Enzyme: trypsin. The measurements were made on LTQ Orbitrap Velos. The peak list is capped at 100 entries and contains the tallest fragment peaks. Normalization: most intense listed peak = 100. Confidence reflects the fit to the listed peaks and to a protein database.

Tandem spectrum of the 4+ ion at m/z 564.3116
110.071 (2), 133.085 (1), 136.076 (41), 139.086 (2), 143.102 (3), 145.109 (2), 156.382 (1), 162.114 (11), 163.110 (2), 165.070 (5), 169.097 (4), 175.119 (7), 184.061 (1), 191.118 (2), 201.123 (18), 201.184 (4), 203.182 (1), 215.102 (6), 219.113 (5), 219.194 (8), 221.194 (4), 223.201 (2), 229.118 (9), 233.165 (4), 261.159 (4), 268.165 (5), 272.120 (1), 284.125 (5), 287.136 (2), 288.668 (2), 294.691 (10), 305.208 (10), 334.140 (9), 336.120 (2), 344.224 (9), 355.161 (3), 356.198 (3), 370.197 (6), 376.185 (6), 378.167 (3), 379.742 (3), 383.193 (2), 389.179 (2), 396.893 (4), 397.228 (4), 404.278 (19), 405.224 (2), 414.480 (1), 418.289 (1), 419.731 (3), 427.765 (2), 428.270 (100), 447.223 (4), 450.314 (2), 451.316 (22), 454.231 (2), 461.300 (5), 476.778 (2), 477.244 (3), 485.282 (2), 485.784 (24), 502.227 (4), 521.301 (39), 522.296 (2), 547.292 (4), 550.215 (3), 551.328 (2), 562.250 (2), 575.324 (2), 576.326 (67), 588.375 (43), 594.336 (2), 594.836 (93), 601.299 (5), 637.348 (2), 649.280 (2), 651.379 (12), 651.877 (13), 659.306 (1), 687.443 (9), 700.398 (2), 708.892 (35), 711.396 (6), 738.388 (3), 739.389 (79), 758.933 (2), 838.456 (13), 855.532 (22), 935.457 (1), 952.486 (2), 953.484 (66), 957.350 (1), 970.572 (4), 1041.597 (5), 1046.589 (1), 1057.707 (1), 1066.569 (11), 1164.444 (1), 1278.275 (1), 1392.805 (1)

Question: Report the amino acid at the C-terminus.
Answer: Lysine (K).

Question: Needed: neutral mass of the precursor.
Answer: It comes to 2253.217 Da, via (m/z − 1.00728) × 4.

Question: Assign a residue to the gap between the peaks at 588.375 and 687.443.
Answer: Gap 99.068: valine (V), residue mass 99.068.

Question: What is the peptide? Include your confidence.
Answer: [+304.2054]-VGDYVDIFADPAVHK[+304.2054]
Certainty: 99%
Alternatives: -

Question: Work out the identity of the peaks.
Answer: 428.27 y5(2+), 594.84 y8(2+), 739.39 b4, 576.33 b3, 953.48 b6, 588.38 y2, 136.08 imm. Y, 521.30 y7(2+), 708.89 y10(2+), 485.78 y6(2+), 855.53 y5, 451.32 y1, 404.28 b1, 201.12 int. DI-CO, 651.88 y9(2+) iso1, 838.46 b5, 651.38 y9(2+), 1066.57 b7, 294.69 y2(2+), 334.14 int. FAD, 229.12 int. DI, 344.22 y3(2+), 687.44 y3, 711.40 a4, 376.19 int. DIF, 215.10 int. VD, 284.13 int. ADP, 1041.60 y7, 268.17 int. PAV, 219.11 int. FA, 461.30 b2, 169.10 int. PA, 447.22 int. DIFA, 261.16 int. IF, 397.23 y8(3+) iso1, 396.89 y8(3+), 233.17 int. IF-CO, 355.16 int. ADPA, 379.74 y4(2+), 378.17 int. DYV, 191.12 int. FA-CO, 405.22 int. PAVH, 476.78 y6-H2O(2+), 336.12 int. GDY, 110.07 imm. H, 383.19 int. DPAV

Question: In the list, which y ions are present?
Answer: y1, y2, y3, y4, y5, y6, y7, y8, y9 and y10.

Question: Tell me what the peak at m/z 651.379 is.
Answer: m/z 651.379 represents y9(2+), namely the last 9 residues (IFADPAVHK), charge 2+.

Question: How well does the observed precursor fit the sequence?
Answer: By calculation the m/z is 564.3136, which means an error of -3.6 ppm.